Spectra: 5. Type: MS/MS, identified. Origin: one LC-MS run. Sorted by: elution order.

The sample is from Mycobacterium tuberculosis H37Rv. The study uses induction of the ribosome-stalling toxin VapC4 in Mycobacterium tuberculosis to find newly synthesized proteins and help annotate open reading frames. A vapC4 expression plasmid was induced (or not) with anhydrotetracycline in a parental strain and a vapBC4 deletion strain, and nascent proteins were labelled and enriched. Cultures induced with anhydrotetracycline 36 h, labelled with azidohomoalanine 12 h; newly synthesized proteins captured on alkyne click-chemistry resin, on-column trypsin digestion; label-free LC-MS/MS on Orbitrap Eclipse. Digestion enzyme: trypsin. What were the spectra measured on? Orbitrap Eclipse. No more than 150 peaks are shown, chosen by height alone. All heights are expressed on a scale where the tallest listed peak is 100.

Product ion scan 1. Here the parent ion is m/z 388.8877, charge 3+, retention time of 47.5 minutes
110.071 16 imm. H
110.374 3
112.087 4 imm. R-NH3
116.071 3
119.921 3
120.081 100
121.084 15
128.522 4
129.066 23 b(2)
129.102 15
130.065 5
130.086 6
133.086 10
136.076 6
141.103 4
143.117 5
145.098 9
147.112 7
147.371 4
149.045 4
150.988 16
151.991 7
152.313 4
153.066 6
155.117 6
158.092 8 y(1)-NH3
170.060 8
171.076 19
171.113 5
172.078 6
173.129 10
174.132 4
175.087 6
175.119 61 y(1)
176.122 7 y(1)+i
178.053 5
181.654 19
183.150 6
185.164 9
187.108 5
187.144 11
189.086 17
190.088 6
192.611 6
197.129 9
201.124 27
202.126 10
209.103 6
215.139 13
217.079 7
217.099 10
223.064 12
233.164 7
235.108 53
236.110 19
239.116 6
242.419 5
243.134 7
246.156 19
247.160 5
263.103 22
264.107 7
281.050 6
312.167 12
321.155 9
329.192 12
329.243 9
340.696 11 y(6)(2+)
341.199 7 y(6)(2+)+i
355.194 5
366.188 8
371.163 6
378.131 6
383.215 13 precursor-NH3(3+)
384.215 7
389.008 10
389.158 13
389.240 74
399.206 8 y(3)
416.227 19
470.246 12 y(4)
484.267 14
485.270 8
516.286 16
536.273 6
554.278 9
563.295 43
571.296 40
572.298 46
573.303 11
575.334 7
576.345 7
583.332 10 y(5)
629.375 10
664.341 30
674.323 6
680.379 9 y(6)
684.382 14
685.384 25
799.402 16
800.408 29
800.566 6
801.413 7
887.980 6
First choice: AGVLGSPIAHSR (0.90)
Elemental formula: C50H85N17O15; Monoisotopic mass: 1163.6411 Da; Bond coverage: 6 of 11; Residues the ladder does not order: A1-G2, V3-S6, H10-S11

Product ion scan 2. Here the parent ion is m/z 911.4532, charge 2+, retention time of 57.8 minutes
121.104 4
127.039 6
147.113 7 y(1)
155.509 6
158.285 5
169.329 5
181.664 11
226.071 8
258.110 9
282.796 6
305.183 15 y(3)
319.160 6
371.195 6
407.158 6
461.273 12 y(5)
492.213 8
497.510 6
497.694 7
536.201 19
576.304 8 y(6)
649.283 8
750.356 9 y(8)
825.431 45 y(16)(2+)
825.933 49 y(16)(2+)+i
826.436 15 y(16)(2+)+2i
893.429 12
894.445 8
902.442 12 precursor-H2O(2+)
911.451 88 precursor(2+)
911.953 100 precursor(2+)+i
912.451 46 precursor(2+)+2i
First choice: GDYREPVLAASSDGVGTK (0.90)
Elemental formula: C77H124N22O29; Monoisotopic mass: 1820.8905 Da; Bond coverage: 6 of 17; Residues the ladder does not order: G1-D2, Y3-A10, G14-V15, G16-T17

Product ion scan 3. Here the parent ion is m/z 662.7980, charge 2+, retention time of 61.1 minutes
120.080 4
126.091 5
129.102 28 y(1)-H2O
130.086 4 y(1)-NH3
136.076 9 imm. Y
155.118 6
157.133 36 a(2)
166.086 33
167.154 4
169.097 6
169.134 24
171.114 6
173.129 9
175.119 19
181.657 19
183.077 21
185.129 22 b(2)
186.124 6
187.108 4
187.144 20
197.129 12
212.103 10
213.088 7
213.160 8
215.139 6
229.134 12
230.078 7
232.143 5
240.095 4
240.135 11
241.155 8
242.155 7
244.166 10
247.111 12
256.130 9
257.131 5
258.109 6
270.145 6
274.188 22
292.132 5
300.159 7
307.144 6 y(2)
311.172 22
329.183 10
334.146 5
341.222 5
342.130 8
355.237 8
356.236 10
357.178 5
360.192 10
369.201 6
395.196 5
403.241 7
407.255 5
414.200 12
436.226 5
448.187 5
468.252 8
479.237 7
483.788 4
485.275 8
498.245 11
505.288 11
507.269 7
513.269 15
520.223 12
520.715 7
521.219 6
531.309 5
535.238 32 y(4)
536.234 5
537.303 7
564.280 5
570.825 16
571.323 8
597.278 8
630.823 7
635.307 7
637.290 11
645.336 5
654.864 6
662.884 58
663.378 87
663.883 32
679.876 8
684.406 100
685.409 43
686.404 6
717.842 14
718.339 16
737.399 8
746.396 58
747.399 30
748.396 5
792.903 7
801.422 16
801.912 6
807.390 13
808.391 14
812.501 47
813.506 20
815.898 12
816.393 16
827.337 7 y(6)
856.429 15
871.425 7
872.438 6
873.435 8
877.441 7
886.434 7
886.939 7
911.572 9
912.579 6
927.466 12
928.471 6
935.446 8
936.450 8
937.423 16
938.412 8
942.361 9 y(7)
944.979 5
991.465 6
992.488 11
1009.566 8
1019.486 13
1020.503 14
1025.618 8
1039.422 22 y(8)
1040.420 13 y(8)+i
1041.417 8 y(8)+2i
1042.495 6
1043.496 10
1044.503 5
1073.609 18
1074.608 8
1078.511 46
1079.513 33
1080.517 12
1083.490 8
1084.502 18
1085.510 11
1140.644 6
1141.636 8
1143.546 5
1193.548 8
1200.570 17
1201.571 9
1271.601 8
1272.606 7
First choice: ALTPDYEPMC(cam)K (0.90)
Elemental formula: C57H89N13O19S2; Monoisotopic mass: 1323.5839 Da; Bond coverage: 6 of 10; Residues the ladder does not order: A1-L2, Y6-E7, P8-M9, C10-K11
Looks chimeric with: EAGVPVYAGTDAGSTIEHGR, charge 3, m/z 662.99; its peaks: 175.119 y(1), 232.143 y(2), 258.109 b(3), 357.178 b(4), 369.201 y(3), 498.245 y(4), 856.429 y(8), 927.466 y(9), 1042.495 y(10), 1143.546 y(11), 1271.601 y(13)

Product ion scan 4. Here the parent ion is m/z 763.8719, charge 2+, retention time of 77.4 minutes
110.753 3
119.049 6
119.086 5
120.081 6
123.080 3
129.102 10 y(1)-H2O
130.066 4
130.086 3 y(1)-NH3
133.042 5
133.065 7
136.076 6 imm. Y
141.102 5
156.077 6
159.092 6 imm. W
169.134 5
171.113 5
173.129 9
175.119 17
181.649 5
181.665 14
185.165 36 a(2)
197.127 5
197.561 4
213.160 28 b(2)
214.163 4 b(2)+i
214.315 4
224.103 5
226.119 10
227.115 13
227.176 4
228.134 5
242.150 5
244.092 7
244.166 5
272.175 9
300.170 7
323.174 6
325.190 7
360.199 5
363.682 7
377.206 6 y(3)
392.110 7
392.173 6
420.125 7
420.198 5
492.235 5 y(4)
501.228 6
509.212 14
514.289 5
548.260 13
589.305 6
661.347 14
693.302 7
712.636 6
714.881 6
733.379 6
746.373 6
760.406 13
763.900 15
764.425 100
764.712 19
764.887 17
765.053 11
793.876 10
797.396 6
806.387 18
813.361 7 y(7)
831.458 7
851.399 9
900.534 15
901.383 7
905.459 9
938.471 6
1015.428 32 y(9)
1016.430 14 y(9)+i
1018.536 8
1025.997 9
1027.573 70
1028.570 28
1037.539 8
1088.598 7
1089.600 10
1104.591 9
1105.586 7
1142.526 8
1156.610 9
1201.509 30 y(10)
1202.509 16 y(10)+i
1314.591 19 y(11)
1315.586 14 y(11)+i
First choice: VIIWDSGTYDTEK (0.99)
Elemental formula: C69H103N15O24; Monoisotopic mass: 1525.7300 Da; Bond coverage: 6 of 12; Residues the ladder does not order: V1-I2, D5-S6, G7-Y9, T11-K13
Looks chimeric with: GSINEPVAVIGVGC(cam)R, charge 2, m/z 764.40; its peaks: 175.119 y(1), 392.173 y(3), 548.260 y(5), 661.347 y(6), 831.458 y(8), 1027.573 y(10)

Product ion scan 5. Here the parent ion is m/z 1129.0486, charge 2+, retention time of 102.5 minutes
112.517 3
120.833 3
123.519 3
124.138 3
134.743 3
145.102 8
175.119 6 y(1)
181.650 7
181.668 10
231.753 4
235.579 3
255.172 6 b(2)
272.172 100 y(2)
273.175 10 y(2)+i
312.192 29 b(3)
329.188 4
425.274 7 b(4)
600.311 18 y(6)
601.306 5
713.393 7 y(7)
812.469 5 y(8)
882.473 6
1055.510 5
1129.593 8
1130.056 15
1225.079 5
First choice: (ac)-VIGLSTGSDDDDVEVIGGVDPR (0.90)
Elemental formula: C94H153N25O39; Monoisotopic mass: 2256.0758 Da; Bond coverage: 8 of 21; Residues the ladder does not order: V1-I2, S5-E14, G17-D20